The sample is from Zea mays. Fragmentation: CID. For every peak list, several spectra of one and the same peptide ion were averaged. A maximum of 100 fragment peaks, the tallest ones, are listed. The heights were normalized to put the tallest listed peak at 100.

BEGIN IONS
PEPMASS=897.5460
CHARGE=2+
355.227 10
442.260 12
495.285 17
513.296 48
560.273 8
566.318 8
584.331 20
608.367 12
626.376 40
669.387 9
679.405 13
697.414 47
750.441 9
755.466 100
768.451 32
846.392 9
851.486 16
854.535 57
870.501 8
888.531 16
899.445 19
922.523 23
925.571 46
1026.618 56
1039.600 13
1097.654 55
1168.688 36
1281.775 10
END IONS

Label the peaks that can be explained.
755.466 [y7+] | 854.535 [y8+ +V] | 925.571 [y9+ +A] | 1026.618 [y10+ +T] | 1097.654 [y11+ +A] | 1168.688 [y12+ +A] | 1281.775 [y13+ +L] | 355.227 [b4+] | 442.260 [b5+ +S] | 513.296 [b6+ +A] | 626.376 [b7+ +L] | 697.414 [b8+ +A] | 768.451 [b9+ +A] | 1039.600 [b12+ +TAV] | 495.285 [b6-H2O+] | 608.367 [b7-H2O+] | 679.405 [b8-H2O+] | 750.441 [b9-H2O+] | 851.486 [b10-H2O+] | 922.523 [b11-H2O+] | 888.531 [p-H2O++]

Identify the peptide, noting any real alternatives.
VAIASALAATAVPSLVLAR
Match confidence: 99%
Other possibilities: none

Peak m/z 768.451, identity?
mz=768.451; ion=b9+; description=the first 9 residues (VAIASALAA), charge 1+

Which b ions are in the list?
b4, b5, b6, b7, b8, b9 and b12.